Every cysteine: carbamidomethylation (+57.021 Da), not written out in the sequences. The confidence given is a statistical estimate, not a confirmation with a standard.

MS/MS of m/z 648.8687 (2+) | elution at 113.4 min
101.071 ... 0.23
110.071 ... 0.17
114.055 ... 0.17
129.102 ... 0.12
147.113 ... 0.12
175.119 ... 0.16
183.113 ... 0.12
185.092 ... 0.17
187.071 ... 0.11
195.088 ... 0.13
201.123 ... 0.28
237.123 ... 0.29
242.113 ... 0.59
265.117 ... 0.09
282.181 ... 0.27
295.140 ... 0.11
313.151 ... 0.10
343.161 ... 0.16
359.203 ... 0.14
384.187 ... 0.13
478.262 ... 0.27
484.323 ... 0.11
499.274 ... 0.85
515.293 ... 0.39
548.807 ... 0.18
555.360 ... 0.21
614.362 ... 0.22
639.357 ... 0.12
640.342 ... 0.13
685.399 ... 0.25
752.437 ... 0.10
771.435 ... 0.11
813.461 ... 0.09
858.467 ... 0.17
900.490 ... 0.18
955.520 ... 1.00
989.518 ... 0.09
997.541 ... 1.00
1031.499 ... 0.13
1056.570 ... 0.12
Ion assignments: y3 (359.20), y5 (515.29), y6 (614.36), y7 (685.40), y8 (813.46), y9 (900.49), y10 (997.54), y10^2 (499.27), y11^2 (548.81), b2 (201.12), y2-H2O (185.09), b2-H2O (183.11), b3-H2O (282.18), internal PSQ-H2O (295.14), internal PSQ (313.15), internal PSQA (384.19), imm. Q (101.07)
Peptide: ISVPSQAVGVRPS
Reliability: 99%
Competing matches: none
Explained intensity: 50%
Cleavage: one end was not made by the enzyme
Order taken from the database: I1-S2, G9-V10, R11-S13

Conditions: Conditions of this sample: organism: Synechococcus; treatment: cyanophage infection. Cleaved with trypsin. Instrument: Q Exactive, HCD.